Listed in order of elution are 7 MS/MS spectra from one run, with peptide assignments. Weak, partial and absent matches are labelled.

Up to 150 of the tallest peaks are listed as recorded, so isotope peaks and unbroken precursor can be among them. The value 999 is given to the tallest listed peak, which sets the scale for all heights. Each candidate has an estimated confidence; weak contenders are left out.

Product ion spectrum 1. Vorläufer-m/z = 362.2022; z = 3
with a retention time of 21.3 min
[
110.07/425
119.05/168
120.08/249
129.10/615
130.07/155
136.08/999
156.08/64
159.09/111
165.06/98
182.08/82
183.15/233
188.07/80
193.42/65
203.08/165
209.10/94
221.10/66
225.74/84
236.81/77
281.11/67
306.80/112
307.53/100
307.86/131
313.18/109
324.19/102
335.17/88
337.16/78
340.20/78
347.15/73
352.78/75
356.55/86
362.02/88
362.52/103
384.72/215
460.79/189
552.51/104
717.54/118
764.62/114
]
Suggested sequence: no peptide assigned
Measured neutral mass: 1083.585 Da

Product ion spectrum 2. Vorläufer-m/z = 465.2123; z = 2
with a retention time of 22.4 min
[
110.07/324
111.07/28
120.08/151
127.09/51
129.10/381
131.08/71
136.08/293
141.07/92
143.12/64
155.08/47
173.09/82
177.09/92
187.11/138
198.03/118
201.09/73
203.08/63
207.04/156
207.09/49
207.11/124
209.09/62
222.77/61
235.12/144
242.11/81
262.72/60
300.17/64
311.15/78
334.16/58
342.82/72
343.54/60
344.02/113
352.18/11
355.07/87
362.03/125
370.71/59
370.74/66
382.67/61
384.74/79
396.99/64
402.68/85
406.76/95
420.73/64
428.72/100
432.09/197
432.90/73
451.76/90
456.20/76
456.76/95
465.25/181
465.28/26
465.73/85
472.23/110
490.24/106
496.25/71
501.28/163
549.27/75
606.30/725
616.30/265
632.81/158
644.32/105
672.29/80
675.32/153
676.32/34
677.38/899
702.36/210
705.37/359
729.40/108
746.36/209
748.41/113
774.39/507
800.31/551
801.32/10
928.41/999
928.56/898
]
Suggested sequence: unknown
Measured neutral mass: 928.410 Da

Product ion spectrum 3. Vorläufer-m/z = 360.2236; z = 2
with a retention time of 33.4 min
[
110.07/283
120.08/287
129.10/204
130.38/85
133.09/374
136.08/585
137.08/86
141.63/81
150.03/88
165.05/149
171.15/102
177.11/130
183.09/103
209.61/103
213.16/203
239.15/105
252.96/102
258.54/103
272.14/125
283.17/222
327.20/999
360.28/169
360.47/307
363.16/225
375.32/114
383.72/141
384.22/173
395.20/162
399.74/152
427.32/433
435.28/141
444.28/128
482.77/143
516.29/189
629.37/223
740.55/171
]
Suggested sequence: not identified
Measured neutral mass: 718.433 Da

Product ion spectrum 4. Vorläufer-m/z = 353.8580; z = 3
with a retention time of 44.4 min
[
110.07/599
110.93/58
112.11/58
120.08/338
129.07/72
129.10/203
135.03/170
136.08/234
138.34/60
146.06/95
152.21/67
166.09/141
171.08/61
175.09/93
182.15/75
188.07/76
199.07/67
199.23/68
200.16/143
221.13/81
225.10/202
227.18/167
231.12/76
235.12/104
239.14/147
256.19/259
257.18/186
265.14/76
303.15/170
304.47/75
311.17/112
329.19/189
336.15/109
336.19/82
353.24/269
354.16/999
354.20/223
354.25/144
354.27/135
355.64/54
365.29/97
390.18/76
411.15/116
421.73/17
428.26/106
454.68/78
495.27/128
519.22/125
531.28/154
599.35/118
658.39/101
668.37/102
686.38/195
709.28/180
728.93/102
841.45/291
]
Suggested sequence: ATRVLESHF
Match probability: 98%
Other contenders: none in contention
Mods: none | Chemical formula: C47H74N14O14 | Theoretical neutral mass: 1058.5509 Da | Mass error: +1.2 ppm | Explained intensity: 20% | From protein: Unconventional myosin-Vc (MYO5C, Q9NQX4) | Residues: 1147-1155 | Measured neutral mass: 1058.552 Da
Fragment ions:
  110.07 H immonium
  120.08 F immonium
  166.09 y1
  303.15 y2
  329.19 b3
  390.18 y3
  428.26 b4
  519.22 y4

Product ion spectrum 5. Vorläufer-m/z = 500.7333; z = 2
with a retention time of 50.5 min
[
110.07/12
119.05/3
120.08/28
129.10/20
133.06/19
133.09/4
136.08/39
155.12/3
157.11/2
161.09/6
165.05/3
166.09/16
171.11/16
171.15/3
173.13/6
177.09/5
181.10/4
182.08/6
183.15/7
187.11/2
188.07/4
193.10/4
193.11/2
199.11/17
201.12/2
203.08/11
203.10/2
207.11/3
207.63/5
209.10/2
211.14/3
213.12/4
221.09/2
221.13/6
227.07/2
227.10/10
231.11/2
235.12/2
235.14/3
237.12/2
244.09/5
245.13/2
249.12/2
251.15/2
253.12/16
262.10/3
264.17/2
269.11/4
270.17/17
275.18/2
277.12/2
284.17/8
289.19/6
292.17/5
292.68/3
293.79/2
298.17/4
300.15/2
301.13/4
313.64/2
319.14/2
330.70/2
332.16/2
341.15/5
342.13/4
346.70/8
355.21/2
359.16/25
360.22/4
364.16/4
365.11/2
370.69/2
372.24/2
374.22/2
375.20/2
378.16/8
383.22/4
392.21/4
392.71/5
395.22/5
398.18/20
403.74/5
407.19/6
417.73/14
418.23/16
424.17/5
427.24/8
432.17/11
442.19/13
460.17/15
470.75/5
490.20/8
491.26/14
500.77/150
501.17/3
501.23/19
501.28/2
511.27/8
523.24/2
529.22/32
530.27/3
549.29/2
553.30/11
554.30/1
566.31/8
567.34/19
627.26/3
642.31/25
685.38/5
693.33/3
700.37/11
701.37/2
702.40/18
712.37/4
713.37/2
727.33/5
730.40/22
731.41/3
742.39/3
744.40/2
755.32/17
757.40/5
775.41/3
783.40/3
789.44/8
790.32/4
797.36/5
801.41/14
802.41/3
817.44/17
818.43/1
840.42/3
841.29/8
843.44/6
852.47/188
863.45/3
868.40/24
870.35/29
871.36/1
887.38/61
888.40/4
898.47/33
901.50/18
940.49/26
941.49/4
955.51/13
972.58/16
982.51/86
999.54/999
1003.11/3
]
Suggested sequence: LPYHMPEN
Match probability: 45%
Other contenders: other (prob. 55%)
Measured neutral mass: 999.452 Da
Fragment ions:
  110.07 H immonium
  133.06 y1
  136.08 Y immonium
  183.15 a2
  211.14 b2
  244.09 y2-H2O
  262.10 y2
  341.15 y3-H2O
  342.13 y3-NH3
  359.16 y3
  490.20 y4
  511.27 b4
  627.26 y5
  642.31 b5
  790.32 y6
  868.40 b7
  870.35 y7-NH3
  871.36 y7-NH3 isotope
  887.38 y7

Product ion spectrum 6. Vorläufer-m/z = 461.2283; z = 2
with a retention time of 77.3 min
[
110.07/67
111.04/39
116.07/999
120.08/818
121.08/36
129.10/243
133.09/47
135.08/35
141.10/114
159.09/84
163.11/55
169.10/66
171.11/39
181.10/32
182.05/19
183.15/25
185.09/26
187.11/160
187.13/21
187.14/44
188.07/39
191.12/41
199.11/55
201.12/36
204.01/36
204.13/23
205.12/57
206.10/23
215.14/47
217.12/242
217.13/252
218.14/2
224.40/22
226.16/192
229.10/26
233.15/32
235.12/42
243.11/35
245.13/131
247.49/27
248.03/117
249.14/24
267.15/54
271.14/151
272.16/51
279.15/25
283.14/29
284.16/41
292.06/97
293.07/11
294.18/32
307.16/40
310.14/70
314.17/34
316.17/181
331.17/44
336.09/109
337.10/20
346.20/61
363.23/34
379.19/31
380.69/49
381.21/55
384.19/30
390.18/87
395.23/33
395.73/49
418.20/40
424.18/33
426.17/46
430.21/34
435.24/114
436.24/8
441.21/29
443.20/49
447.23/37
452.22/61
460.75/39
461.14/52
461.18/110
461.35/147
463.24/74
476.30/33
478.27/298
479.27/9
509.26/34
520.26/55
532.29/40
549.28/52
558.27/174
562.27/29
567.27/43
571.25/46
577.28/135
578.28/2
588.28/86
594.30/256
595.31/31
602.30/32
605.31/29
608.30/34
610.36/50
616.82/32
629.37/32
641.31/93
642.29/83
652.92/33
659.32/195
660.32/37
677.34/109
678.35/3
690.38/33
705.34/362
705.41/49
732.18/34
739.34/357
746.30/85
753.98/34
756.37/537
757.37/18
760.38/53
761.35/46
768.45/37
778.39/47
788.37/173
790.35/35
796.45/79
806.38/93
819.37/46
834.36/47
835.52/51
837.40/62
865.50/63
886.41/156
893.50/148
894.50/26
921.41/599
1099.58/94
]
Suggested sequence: FPAFGGQTP
Match probability: 98%
Other contenders: none in contention
Mods: none | Chemical formula: C44H60N10O12 | Theoretical neutral mass: 920.4392 Da | Mass error: +3.1 ppm | Explained intensity: 45% | From protein: Arf-GAP domain and FG repeat-containing protein 2 (AGFG2, O95081) | Residues: 246-254 | Measured neutral mass: 920.442 Da
Fragment ions:
  116.07 y1
  120.08 F immonium
  121.08 F immonium isotope
  141.10 internal PA-CO
  169.10 internal PA
  199.11 y2-H2O
  217.12 y2
  217.13 a2
  218.14 a2 isotope
  243.11 internal GGQ
  245.13 b2
  316.17 b3
  384.19 y4-H2O
  390.18 internal FGGQ
  430.21 internal PAFGG
  435.24 a4
  436.24 a4 isotope
  441.21 y5-H2O
  452.22 precursor-H2O++
  463.24 b4
  520.26 b5
  549.28 a6
  558.27 internal PAFGGQ
  577.28 b6
  578.28 b6 isotope
  588.28 y6-H2O
  659.32 y7-H2O
  660.32 y7-H2O isotope
  677.34 a7
  678.35 a7 isotope
  705.34 b7
  756.37 y8-H2O
  757.37 y8-H2O isotope
  778.39 a8
  788.37 b8-H2O
  806.38 b8

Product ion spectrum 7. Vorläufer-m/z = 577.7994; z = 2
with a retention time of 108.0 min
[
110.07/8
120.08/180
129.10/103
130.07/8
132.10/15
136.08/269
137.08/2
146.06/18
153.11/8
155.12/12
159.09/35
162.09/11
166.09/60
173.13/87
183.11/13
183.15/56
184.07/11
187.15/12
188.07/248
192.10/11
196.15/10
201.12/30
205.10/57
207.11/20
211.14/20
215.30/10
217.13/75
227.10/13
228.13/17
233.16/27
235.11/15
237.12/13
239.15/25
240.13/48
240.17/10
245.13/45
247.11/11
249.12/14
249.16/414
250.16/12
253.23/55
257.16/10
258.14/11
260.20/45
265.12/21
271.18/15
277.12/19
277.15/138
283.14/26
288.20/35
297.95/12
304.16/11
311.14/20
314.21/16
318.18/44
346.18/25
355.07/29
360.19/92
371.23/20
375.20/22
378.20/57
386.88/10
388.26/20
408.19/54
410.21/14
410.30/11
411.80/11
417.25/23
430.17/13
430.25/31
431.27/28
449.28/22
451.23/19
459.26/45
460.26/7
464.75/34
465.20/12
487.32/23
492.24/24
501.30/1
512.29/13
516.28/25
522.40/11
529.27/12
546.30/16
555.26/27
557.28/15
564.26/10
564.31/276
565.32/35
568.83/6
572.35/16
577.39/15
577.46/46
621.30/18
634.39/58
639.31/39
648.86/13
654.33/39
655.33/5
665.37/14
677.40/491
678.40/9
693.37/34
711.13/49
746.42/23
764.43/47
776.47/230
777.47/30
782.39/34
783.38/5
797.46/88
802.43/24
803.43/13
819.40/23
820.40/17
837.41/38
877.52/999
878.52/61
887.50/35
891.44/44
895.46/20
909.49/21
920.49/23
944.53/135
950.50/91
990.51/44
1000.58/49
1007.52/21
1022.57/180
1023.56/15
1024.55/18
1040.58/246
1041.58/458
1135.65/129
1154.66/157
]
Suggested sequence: FSEKFPTLW
Match probability: 90%
Other contenders: none in contention
Mods: none | Chemical formula: C58H79N11O14 | Theoretical neutral mass: 1153.5808 Da | Mass error: +3.0 ppm | Explained intensity: 9% | From protein: Heterogeneous nuclear ribonucleoprotein U-like protein 2 (HNRNPUL2, Q1KMD3) | Residues: 270-278 | Measured neutral mass: 1153.584 Da
Fragment ions:
  120.08 F immonium
  159.09 W immonium
  205.10 y1
  207.11 a2
  235.11 b2
  318.18 y2
  410.21 b7-H2O++
  492.24 b4
  516.28 y4
  621.30 b5-H2O
  639.31 b5
  819.40 b7-H2O
  820.40 b7-H2O isotope
  837.41 b7
  920.49 y7
  950.50 b8
  1007.52 y8
Apparently also in the isolation window: IYTVLFERL (2+), giving y1 132.10, b2 277.15, y2 288.20, b3 378.20, y3 417.25, y4 564.31, y5 677.40, y6 776.47, y7 877.52, b8 1022.57, y8 1040.58

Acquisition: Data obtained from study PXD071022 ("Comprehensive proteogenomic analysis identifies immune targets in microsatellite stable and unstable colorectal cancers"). This one is from Homo sapiens. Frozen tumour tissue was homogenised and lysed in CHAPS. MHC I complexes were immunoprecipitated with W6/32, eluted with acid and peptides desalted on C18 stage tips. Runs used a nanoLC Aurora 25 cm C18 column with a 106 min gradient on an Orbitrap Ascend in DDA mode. The sample: material: primary tumor tissue (colon); clinical group: colorectal adenocarcinoma; extract: HLA class I peptides (W6/32 immunoprecipitation). Enzyme: none (no digestion step). These spectra were measured on Orbitrap Ascend.